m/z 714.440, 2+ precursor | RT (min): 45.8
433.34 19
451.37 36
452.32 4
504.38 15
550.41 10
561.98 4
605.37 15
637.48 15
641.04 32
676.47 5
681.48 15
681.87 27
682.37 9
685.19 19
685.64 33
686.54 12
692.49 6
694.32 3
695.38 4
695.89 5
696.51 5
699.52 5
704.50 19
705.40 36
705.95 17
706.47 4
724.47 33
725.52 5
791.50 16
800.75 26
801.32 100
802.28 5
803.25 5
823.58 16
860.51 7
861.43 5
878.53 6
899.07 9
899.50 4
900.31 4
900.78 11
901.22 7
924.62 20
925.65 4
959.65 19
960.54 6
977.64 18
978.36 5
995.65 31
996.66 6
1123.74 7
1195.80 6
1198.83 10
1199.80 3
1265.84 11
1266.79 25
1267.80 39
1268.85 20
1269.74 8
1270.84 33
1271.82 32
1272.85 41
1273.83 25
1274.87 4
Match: [TMTpro]-QATVSSVK[TMTpro], 0.99
Share of listed intensity explained: 35% | Cleavages seen: 7 of 7 | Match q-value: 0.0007 | Precursor neutral mass: 1426.865 Da
Explained peaks: b(1) (433.34), y(1) (451.37), y(1) isotope (452.32), b(2) (504.38), y(2) (550.41), b(3) (605.37), y(3) (637.48), a(4) (676.47), b(4) (704.50), prec-H2O 2+ (705.40), y(4) (724.47), y(4) isotope (725.52), b(5) (791.50), y(5) (823.58), b(6)-H2O (860.51), b(6) (878.53), y(6) (924.62), y(6) isotope (925.65), b(7)-H2O (959.65), b(7) (977.64), y(7) (995.65), y(7) isotope (996.66)

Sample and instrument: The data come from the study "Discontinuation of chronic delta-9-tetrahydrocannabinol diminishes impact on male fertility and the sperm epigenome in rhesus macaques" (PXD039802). The sample material stems from Macaca mulatta. Recorded for this sample: run type: fraction series; material: seminal fluid; mixed conditions: pre-THC, moderate THC, heavy THC and post-discontinuation samples plus pooled reference. The peptides come from proteins digested with trypsin. MS instrument: Orbitrap Fusion. Expect fragment mass errors of up to 0.5 m/z.